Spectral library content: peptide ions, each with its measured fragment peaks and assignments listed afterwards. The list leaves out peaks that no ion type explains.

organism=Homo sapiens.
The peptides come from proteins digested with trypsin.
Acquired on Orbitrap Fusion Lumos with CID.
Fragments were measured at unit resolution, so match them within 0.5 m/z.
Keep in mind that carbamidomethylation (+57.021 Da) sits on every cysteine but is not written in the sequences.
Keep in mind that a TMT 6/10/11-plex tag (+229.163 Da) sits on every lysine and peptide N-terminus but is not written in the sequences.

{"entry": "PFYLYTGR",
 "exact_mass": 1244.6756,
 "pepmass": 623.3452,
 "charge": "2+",
 "moz": [316.16, 446.31, 474.23, 475.30, 479.19, 496.26, 591.38, 609.30, 614.31, 637.33, 722.35, 750.40, 772.41, 773.50, 885.46, 913.50, 919.47, 1014.54, 1053.51, 1071.54],
 "rel": [168, 139, 428, 89, 106, 177, 161, 413, 651, 440, 81, 1000, 401, 82, 104, 785, 248, 425, 167, 312],
 "annotation": ["y3-NH3", "a2", "b2", "b2 iso1", "y4-NH3", "y4", "y5-H2O", "y5", "p-H2O++", "b3", "a4", "b4", "y6", "y6 iso1", "a5", "b5", "y7", "b6", "b7-H2O", "b7"]}
Confidence: secure